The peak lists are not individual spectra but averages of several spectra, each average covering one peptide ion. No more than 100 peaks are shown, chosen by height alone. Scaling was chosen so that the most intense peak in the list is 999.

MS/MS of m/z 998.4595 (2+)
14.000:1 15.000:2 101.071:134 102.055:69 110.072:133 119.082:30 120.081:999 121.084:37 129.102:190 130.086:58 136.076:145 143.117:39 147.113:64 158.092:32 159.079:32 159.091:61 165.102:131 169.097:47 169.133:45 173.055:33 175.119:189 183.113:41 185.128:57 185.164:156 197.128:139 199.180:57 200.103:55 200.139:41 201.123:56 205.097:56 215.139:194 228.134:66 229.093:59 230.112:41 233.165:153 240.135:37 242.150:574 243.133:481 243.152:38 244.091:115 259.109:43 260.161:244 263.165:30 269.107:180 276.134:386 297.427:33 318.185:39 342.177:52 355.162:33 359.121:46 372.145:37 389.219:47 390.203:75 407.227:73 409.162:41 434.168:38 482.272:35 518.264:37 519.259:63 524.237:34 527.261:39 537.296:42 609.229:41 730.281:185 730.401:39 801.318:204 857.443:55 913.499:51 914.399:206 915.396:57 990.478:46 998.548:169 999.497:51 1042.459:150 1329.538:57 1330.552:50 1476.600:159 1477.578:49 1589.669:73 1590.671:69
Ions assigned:
260.161  y2
407.227  y3
269.107  b2
730.281  b7
801.318  b8
914.399  b9
1042.459  b10
1329.538  b13
1476.600  b14
1589.669  b15
242.150  y2-18
243.133  y2-17
389.219  y3-18
390.203  y3-17
409.162  b4-18
159.079  internal SA
173.055  internal DG
185.128  internal AL
205.097  internal GF
244.091  internal QD
276.134  internal FQ
318.185  internal GFL
359.121  internal QDD
101.071  immonium Q
110.072  immonium H
120.081  immonium F
121.084  immonium F 13C
243.152  y2-18 13C
915.396  b9 13C
1330.552  b13 13C
1590.671  b15 13C
Match: MHSATSDALQDDGFLFQL [0.99]
PTMs: none | Chemical formula: C87H130N22O30S | Calculated mass: 1994.9044 Da | Cleavages seen: 9 of 17

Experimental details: Species of origin: Escherichia coli. Tandem mass spectra were obtained by HCD.